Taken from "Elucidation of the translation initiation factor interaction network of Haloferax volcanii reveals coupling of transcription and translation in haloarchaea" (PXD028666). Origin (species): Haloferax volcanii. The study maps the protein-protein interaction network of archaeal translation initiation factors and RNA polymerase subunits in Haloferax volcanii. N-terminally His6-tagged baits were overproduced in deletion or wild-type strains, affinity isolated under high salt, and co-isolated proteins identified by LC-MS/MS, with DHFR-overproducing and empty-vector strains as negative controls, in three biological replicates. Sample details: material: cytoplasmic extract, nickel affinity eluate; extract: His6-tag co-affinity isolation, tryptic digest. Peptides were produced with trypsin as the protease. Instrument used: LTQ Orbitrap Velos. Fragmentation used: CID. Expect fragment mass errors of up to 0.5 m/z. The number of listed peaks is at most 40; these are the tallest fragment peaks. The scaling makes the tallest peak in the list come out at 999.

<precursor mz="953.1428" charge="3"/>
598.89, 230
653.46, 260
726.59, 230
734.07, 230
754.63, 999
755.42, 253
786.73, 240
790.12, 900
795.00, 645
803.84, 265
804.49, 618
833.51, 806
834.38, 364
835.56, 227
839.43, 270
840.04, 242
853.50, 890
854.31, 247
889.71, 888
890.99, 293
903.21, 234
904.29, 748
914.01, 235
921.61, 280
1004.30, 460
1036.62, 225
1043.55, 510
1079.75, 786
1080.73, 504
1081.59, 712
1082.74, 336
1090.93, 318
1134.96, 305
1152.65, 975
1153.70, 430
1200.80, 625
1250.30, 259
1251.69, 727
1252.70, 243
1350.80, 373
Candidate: GSEIGDRVAGHPESDVVAFTGSTEVGKR 90%
Calculated mass: 2856.4002 Da
Error: +2.2 ppm
Matched intensity: 40%
Order not shown by the fragments: G1-E13, S14-D15, F19-T20, G21-R28
Assigned peaks: 754.63 b15 2+, 1152.65 y11, 853.50 b17 2+, 833.51 y8, 1251.69 y12, 1081.59 y10, 1153.70 y11 13C, 1350.80 y13, 834.38 y8 13C, 1082.74 y10 13C, 803.84 b16 2+, 653.46 b13 2+, 1252.70 y12 13C